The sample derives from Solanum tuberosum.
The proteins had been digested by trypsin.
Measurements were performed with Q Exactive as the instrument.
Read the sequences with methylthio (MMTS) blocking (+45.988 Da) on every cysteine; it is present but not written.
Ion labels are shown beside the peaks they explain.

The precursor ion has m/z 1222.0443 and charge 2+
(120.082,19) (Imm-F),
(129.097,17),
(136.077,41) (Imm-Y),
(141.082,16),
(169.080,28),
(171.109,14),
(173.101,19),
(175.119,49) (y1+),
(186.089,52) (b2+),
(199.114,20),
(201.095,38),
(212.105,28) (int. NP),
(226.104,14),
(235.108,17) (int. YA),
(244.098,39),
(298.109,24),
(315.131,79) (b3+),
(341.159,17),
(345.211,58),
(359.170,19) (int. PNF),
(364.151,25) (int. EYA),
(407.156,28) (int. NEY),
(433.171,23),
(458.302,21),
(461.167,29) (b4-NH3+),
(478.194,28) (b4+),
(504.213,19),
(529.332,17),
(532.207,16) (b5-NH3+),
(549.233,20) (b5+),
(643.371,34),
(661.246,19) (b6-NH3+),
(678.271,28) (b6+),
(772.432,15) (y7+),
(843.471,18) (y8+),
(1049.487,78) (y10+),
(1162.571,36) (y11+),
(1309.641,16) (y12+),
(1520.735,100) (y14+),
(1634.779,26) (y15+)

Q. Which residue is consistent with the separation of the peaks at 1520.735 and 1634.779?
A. The spacing of 114.044 matches asparagine (N), whose residue mass is 114.043.

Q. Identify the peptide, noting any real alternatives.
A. ANEYAEMNPNFLGCAENALGIR (confident, 99%)

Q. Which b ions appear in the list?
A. b2, b3, b4, b5 and b6.

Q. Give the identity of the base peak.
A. At m/z 1520.735: y14+, corresponding to the last 14 residues (PNFLGCAENALGIR), charge 1+.

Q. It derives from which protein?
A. Formate dehydrogenase, mitochondrial (FDH1, Q07511), residues 42 to 63; the same sequence is also encoded elsewhere (other genes: 1).